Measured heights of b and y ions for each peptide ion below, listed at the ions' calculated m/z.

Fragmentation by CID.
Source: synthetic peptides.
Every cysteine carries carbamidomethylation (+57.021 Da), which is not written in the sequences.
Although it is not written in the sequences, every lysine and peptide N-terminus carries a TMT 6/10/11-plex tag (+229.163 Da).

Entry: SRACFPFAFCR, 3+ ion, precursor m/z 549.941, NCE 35
175.119 10 y1
237.155 7 b2^2
272.674 4 b3^2
317.202 3 b1
335.150 4 y2
352.689 14 b4^2
399.192 20 y6^2
426.223 21 b5^2
472.726 3 y7^2
473.303 7 b2
474.750 26 b6^2
482.218 16 y3
553.255 10 y4
583.803 100 b8^2
588.260 3 y9^2
657.337 74 b9^2
666.310 8 y10^2
700.324 39 y5
704.371 3 b4
737.352 34 b10^2
797.376 83 y6
851.440 6 b5
944.445 8 y7
1095.561 1 b7
1166.598 5 b8
1175.512 2 y9
1313.666 2 b9

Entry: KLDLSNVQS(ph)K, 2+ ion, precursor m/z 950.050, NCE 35
376.276 23 y1
543.274 3 y2
587.428 18 b1
614.887 1 b7^2
671.333 2 y3
678.916 2 b8^2
700.512 10 b2
762.415 5 b9^2
770.401 3 y4
815.539 100 b3
884.444 9 y5
928.623 18 b4
971.476 5 y6
1015.655 7 b5
1084.560 32 y7
1129.698 10 b6
1199.587 4 y8
1228.767 16 b7
1312.671 6 y9
1356.825 17 b8
1523.823 2 b9

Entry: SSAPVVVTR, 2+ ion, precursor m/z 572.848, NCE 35
175.119 16 y1
276.167 5 y2
287.190 9 y5^2
317.202 21 b1
335.716 3 y6^2
371.235 2 y7^2
375.235 5 y3
404.234 22 b2
474.303 6 y4
475.271 51 b3
670.425 53 y6
671.393 87 b5
741.462 22 y7
770.461 100 b6
828.494 40 y8
869.529 51 b7
970.577 35 b8

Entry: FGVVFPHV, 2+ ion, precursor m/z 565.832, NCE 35
255.145 13 y2
352.198 37 y3
377.239 1 b1
434.260 1 b2
499.266 7 y4
507.292 84 b7^2
533.328 10 b3
598.335 2 y5
632.397 42 b4
754.425 1 y7
779.465 100 b5
876.518 6 b6

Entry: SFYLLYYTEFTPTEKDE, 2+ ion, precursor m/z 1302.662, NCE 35
464.271 13 b2
620.345 16 y3
627.334 50 b3
713.351 2 y10^2
740.418 69 b4
749.388 4 y4
850.436 5 y5
853.502 88 b5
876.414 2 y12^2
947.488 100 y6
989.498 6 y14^2
1016.565 92 b6
1048.536 53 y7
1071.030 1 y15^2
1144.564 2 y16^2
1171.622 7 b15^2
1179.629 51 b7
1195.604 51 y8
1229.135 66 b16^2
1280.676 35 b8
1324.647 20 y9
1409.719 25 b9
1425.695 57 y10
1556.787 26 b10
1588.758 63 y11
1657.835 30 b11
1751.821 48 y12
1754.888 1 b12
1864.905 19 y13
1977.990 6 y14
1984.978 1 b14

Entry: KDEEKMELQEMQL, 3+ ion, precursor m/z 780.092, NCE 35
260.160 3 y2
351.731 27 b2^2
416.252 7 b3^2
480.774 7 b4^2
587.428 7 b1
648.302 7 y5
659.403 10 b5^2
702.455 13 b2
724.923 20 b6^2
761.386 10 y6
789.444 33 b7^2
831.498 7 b3
845.986 37 b8^2
910.016 53 b9^2
960.540 13 b4
974.537 100 b10^2
1040.057 93 b11^2
1104.086 13 b12^2

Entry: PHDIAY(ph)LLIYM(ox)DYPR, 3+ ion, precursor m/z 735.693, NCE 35
272.172 24 y2
290.158 2 b3^2
346.700 3 b4^2
349.152 1 y5^2
382.219 4 b5^2
430.684 7 y6^2
435.235 12 y3
464.282 2 b2
487.226 10 y7^2
503.733 77 b6^2
543.768 9 y8^2
550.262 15 y4
560.276 100 b7^2
579.309 8 b3
600.310 12 y9^2
616.818 59 b8^2
673.360 52 b9^2
692.393 16 b4
697.297 36 y5
721.825 43 y10^2
754.891 15 b10^2
757.344 4 y11^2
763.430 5 b5
813.885 5 y12^2
828.409 18 b11^2
860.361 75 y6
871.399 5 y13^2
885.922 38 b12^2
939.928 3 y14^2
967.454 76 b13^2
973.445 50 y7
1006.460 5 b6
1015.980 7 b14^2
1086.529 10 y8
1119.544 6 b7
1199.613 4 y9
1232.628 8 b8
1345.712 8 b9
1508.775 1 b10

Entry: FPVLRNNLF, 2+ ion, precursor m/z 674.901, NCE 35
279.170 1 y2
377.239 41 b1
421.776 10 b5^2
474.291 2 b2
535.819 36 b7^2
573.360 15 b3
592.361 20 b8^2
663.357 2 y5
686.444 13 b4
776.441 3 y6
842.545 2 b5
875.510 2 y7
956.588 2 b6
972.562 100 y8
1070.631 1 b7

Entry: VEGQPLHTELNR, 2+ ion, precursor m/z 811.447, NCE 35
289.162 2 y2
329.239 22 b1
385.201 3 y6^2
402.246 16 y3
458.281 40 b2
490.270 2 y8^2
495.782 9 b7^2
515.303 17 b3
531.289 7 y4
546.306 7 b8^2
610.827 14 b9^2
632.336 20 y5
643.361 79 b4
647.331 2 y11^2
667.369 10 b10^2
724.391 15 b11^2
740.414 7 b5
769.395 24 y6
853.498 33 b6
882.479 5 y7
979.532 100 y8
990.557 21 b7
1091.605 6 b8
1107.591 6 y9
1164.612 54 y10
1220.647 14 b9
1293.655 37 y11
1333.731 3 b10
1447.774 15 b11

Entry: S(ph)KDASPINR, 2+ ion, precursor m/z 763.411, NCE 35
289.162 3 y2
329.188 1 y6^2
386.701 3 y7^2
397.169 4 b1
402.246 6 y3
470.749 3 b4^2
499.299 48 y4
514.265 4 b5^2
562.791 5 b6^2
565.330 11 y8^2
586.331 22 y5
619.333 7 b7^2
657.368 100 y6
676.355 20 b8^2
754.426 75 b2
772.395 34 y7
869.453 51 b3
940.491 9 b4
1027.523 6 b5
1124.575 1 b6
1129.653 11 y8
1237.659 3 b7
1351.702 10 b8

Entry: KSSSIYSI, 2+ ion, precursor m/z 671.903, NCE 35
219.134 1 y2
382.197 1 y3
424.766 27 b4^2
481.308 62 b5^2
562.839 100 b6^2
587.428 4 b1
606.355 77 b7^2
848.524 4 b4
961.608 11 b5
1124.672 4 b6

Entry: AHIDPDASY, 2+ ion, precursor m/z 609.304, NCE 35
269.113 6 y2
301.207 2 b1
340.150 2 y3
382.219 3 b5^2
438.266 9 b2
439.732 58 b6^2
459.204 1 y8^2
475.251 94 b7^2
518.767 73 b8^2
551.350 22 b3
552.230 52 y5
666.377 100 b4
667.257 23 y6
763.430 2 b5
780.341 2 y7
878.457 9 b6
917.400 2 y8
949.494 13 b7
1036.526 1 b8

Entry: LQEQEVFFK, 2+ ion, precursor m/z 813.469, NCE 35
343.254 43 b1
376.276 60 y1
471.313 40 b2
513.795 3 y6^2
523.344 65 y2
600.355 73 b3
670.413 100 y3
728.414 33 b4
769.481 64 y4
857.457 77 b5
898.524 32 y5
956.525 78 b6
1026.582 51 y6
1103.593 52 b7
1155.625 41 y7
1250.662 38 b8
1283.683 48 y8

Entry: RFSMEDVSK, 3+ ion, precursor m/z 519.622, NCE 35
310.690 1 b3^2
376.276 9 y1
440.731 13 b5^2
463.308 28 y2
498.245 100 b6^2
547.779 6 b7^2
562.376 32 y3
591.295 2 b8^2
677.403 8 y4
806.446 1 y5
995.482 2 b6